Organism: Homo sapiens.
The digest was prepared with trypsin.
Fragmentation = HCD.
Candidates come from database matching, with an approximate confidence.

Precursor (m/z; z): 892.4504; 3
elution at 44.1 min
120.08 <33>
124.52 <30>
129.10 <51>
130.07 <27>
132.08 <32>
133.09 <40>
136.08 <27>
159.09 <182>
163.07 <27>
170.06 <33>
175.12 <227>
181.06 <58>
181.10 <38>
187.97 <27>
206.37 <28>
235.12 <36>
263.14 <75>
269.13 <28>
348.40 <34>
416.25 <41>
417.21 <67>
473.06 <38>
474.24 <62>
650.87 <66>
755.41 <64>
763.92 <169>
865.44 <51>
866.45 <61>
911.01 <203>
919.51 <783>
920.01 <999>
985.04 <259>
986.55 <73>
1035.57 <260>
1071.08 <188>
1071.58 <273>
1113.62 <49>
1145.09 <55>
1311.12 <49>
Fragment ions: 175.12 is y1 | 650.87 is y11²⁺ | 763.92 is y13²⁺ | 919.51 is y16²⁺ | 985.04 is y17²⁺ | 1035.57 is y18²⁺ | 1071.08 is y19²⁺ | 755.41 is y13-NH3²⁺ | 911.01 is y16-NH3²⁺ | 159.09 is imm. W | 920.01 is y16²⁺ iso1 | 1071.58 is y19²⁺ iso1
Matches:
- WSNM(ox)ATMPTLPETQAGIKEEIRR - 90%
Modifications: oxidation on M4 | Calculated monoisotopic mass: 2674.3207 Da | Error: +3.2 ppm | Explained intensity: 76% | Bond coverage: 7 of 22 | Protein match: RalA-binding protein 1 (RALBP1, Q15311) | Position in protein: 382-404 | Organism: Homo sapiens | Neutral mass: 2674.329 Da